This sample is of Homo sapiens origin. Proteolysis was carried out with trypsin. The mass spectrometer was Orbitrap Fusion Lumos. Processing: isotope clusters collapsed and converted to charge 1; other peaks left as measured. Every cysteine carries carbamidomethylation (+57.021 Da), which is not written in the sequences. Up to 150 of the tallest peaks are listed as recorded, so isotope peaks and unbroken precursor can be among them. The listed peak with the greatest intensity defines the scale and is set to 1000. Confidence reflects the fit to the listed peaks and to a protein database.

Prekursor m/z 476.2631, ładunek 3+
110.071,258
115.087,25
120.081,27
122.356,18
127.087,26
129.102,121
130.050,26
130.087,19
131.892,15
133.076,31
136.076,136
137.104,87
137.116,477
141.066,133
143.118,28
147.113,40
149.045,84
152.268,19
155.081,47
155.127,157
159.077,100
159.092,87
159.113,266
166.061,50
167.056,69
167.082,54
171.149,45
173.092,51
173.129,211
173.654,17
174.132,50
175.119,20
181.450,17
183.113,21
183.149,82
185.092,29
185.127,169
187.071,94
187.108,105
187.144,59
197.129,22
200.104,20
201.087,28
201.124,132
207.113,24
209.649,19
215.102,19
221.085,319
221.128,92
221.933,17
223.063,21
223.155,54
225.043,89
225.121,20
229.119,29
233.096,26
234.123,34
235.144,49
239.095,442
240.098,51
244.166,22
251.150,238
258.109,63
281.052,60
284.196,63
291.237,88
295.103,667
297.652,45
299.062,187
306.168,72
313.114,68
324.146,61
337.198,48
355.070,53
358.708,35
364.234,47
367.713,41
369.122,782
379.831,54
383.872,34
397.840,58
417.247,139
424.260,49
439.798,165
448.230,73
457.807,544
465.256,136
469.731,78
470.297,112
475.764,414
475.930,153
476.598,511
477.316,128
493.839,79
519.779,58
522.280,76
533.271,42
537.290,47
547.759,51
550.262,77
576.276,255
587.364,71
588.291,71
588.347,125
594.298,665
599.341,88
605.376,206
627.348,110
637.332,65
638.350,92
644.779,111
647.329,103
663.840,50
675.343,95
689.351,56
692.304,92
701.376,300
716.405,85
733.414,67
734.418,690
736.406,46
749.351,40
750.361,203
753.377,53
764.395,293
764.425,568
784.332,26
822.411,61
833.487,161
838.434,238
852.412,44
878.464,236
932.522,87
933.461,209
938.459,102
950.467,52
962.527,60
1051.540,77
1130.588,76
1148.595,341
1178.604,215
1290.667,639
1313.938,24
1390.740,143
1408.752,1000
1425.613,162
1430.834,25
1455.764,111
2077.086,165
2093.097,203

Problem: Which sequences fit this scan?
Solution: K[Label:13C(6)15N(2)]AEQEVEQWK[Label:13C(6)15N(2)]K[Label:13C(6)15N(2)]
Est. probability: 0.99

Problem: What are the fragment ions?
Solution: 137.116: y1-H2O, 155.127: y1, 159.092: immonium W, 291.237: y2, 297.652: b5^2, 337.198: b3, 358.708: y5-H2O^2, 367.713: y5^2, 417.247: y6^2, 448.230: b4-NH3, 465.256: b4, 537.290: y8-NH3^2, 587.364: y4-H2O, 588.347: y4-NH3, 594.298: b5, 605.376: y4, 716.405: y5-H2O, 734.418: y5, 822.411: b7, 833.487: y6, 950.467: b8, 962.527: y7, 1290.667: y10

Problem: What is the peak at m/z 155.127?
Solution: Identity of m/z 155.127: y1 - the last residue (K), charge 1+.